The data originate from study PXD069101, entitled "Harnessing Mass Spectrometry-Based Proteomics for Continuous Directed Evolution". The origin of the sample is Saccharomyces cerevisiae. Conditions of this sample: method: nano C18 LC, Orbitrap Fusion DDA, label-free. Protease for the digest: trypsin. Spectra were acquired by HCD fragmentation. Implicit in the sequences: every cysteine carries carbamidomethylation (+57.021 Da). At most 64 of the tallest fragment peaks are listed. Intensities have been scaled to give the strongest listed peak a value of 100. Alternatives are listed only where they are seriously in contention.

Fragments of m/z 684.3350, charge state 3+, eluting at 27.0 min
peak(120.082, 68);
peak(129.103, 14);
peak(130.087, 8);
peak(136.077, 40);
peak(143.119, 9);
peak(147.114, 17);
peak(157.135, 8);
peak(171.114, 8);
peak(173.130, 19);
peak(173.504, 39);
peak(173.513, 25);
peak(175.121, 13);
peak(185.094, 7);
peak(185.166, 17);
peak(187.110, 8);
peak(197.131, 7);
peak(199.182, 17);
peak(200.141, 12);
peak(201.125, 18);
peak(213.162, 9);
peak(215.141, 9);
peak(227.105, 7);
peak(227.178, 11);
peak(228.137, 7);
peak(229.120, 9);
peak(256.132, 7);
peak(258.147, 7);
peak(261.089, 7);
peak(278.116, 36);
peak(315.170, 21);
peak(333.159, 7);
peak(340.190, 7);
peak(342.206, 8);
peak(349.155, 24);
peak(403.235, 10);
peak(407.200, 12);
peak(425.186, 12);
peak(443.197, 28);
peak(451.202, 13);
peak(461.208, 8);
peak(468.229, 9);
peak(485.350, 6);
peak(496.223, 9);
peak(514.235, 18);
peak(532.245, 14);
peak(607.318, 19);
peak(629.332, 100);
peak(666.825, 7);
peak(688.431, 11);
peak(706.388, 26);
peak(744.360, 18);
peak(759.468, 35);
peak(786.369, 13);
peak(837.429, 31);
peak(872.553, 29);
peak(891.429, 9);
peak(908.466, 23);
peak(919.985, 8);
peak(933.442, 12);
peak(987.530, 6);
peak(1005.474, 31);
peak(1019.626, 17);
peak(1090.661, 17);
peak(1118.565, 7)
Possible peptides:
1) VAGGSGLDEFINFDPEVER (confident, 99%)
Bonds covered: 10 of 18
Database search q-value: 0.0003
Protein's organism: Saccharomyces cerevisiae
Cleavage: one end was not made by the enzyme
Peak labels: y(1) 175.121 | y(3) 403.235 | y(5) 629.332 | y(5)²⁺ 315.170 | y(6) 744.360 | y(7) 891.429 | y(8) 1005.474 | y(9) 1118.565 | b(2) 171.114 | b(3) 228.137 | b(9) 786.369 | b(10) 933.442 | a(2) 143.119 | a(3) 200.141 | int(SGL) 258.147 | imm(F) 120.082